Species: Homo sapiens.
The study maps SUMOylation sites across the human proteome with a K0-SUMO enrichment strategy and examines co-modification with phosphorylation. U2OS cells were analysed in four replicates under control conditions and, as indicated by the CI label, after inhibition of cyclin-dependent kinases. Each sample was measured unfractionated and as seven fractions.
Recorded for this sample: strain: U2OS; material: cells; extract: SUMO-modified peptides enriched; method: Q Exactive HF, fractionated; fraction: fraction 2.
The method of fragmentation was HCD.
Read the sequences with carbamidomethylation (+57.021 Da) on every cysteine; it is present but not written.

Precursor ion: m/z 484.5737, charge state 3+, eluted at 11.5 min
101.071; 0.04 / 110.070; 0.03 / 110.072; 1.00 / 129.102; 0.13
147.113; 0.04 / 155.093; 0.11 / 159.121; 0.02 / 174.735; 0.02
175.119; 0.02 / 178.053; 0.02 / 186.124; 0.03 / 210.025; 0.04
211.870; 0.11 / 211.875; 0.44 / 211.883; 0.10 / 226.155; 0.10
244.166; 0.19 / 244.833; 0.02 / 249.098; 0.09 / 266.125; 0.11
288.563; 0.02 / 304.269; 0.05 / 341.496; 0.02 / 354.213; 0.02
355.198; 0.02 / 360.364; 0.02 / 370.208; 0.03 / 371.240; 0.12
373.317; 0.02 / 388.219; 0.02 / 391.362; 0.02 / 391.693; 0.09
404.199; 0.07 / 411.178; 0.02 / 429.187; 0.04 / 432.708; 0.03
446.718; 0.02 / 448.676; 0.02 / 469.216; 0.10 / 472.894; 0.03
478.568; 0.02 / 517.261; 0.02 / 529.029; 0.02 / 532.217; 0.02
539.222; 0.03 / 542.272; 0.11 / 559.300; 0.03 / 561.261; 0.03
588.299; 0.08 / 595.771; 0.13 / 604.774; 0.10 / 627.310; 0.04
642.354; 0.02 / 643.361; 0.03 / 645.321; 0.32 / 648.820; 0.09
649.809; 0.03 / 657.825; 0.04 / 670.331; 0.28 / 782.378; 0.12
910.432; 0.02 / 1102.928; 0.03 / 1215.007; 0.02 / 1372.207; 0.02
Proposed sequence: HQYLQHGAEGSPK (0.99)
Molecular formula: C63H94N20O20
Calculated mass: 1450.6953 Da
Precursor mass error: +2.7 ppm
Matched intensity: 67%
Cleavages seen: 12 of 12
Protein match: FMR1-interacting protein NUFIP2 (NUFIP2, Q7Z417)
Position in protein: 55-67
Residues the ladder does not order: none
Identified fragments:
  101.071 imm. Q
  110.072 imm. H
  129.102 y1-H2O
  147.113 y1
  226.155 y2-H2O
  244.166 y2
  249.098 b2-NH3
  266.125 b2
  370.208 y4-H2O
  388.219 y4
  391.693 y8++
  404.199 b6++
  411.178 b3-H2O
  429.187 b3
  432.708 b7++
  446.718 y9-H2O++
  478.568 precursor-H2O+++
  517.261 y5
  542.272 b4
  561.261 b10++
  588.299 y6
  595.771 b11-H2O++
  604.774 b11++
  627.310 y7-H2O
  645.321 y7
  648.820 y12-H2O++
  657.825 y12++
  670.331 b5
  782.378 y8
  910.432 y9